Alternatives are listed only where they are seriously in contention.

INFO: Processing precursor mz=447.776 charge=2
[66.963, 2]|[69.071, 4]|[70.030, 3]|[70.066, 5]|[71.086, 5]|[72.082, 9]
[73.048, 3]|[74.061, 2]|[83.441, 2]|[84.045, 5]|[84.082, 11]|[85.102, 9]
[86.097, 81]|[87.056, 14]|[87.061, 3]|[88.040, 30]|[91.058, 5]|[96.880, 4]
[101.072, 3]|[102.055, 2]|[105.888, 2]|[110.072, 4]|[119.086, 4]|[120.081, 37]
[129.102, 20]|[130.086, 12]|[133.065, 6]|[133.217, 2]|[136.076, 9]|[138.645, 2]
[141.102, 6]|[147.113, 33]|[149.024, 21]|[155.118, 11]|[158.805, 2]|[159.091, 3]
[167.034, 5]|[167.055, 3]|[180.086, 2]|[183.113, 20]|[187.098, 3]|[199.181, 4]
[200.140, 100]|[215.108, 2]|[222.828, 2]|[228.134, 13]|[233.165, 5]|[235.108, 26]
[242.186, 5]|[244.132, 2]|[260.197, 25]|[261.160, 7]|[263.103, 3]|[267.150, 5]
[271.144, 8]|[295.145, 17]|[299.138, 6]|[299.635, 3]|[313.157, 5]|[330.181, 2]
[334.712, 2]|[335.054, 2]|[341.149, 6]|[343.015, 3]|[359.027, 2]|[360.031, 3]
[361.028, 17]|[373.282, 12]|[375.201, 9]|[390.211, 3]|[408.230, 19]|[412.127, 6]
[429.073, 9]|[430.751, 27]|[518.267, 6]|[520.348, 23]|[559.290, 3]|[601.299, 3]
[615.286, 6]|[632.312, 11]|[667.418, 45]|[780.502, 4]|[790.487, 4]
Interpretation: NLFFIIK, probability 99%
Calculated mass: 893.5375 Da
Backbone bonds with an ion: 6 of 6
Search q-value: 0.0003
Protein match: U3 small nucleolar RNA-associated protein 12 (DIP2, Q12220)
Location: 856-862
Neutral mass: 893.537 Da
Stretches of unproven order: none
What each peak is:
84.082,immonium K-NH3
86.097,immonium L/I
87.056,a1
120.081,immonium F
129.102,y1-H2O
130.086,y1-NH3
147.113,y1
200.140,a2
228.134,b2
233.165,int(LF-CO)
242.186,y2-H2O
260.197,y2
261.160,int(LF)
267.150,int(FF-CO)
295.145,int(FF)
373.282,y3
375.201,b3
408.230,int(LFF)
520.348,y4
667.418,y5
780.502,y6

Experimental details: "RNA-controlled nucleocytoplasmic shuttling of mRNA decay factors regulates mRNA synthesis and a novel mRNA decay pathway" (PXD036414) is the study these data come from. Sample from Saccharomyces cerevisiae. The sample: treatment: anti-FLAG pull-down (bait Xrn1-FLAG); extract: SDS-PAGE in-gel tryptic digest. The proteins had been digested by trypsin. How were the spectra acquired? On Q Exactive, using HCD.